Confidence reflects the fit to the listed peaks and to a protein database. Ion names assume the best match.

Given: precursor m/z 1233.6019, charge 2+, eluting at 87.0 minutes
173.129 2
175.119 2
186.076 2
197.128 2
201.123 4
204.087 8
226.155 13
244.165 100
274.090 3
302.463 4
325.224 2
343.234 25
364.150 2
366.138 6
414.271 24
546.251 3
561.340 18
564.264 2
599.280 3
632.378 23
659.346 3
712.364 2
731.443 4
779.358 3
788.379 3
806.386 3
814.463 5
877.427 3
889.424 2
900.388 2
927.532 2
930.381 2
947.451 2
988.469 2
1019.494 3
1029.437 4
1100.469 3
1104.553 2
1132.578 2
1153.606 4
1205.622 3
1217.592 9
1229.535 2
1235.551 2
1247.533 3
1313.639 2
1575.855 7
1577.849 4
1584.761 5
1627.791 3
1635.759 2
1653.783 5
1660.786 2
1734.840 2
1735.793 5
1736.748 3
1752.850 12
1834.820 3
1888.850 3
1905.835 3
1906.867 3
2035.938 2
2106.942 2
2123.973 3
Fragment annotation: 173.129 -> a2, 197.128 -> int(VP), 201.123 -> b2, 226.155 -> y2-H2O, 244.165 -> y2, 325.224 -> y3-H2O, 343.234 -> y3, 364.150 -> int(FTD), 414.271 -> y4, 546.251 -> b5-H2O, 561.340 -> y5, 564.264 -> b5, 632.378 -> y6, 659.346 -> b6-H2O, 731.443 -> y7, 788.379 -> b7-H2O, 806.386 -> b7, 877.427 -> b8, 988.469 -> b9-H2O, 1019.494 -> y9, 1132.578 -> y10, 1235.551 -> b11, 1584.761 -> b14, 1660.786 -> y15, 1834.820 -> b16, 1888.850 -> b17-NH3, 1905.835 -> b17, 2106.942 -> b19-NH3, 2123.973 -> b19
First choice: SLFTDLEAENDVLHC(triox)VAFAVPK
Certainty: very likely, 90%
Alternative assignments: none found
Calculated monoisotopic mass: 2465.1784 Da | Share of listed intensity explained: 67% | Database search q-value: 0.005 | Protein match: Alpha-2-macroglobulin (A2M, P01023) | Position in protein: 72-93 | Taxon: Homo sapiens | Stretches of unproven order: S1-L2, F3-D5, L6-E7, E9-D11, P21-K22

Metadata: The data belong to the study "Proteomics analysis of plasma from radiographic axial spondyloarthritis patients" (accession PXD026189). The sample was prepared from Homo sapiens. Plasma depleted of six abundant proteins (Hu6 affinity cartridge), short SDS-PAGE migration, single band excised, trypsin digestion, label-free LC-MS/MS on Q Exactive HF. Experimental condition: material: depleted plasma; time: baseline; treatment: none (pre-treatment); clinical group: axial spondyloarthritis, non-responder. Proteolytic enzyme: trypsin. Which instrument? Q Exactive HF.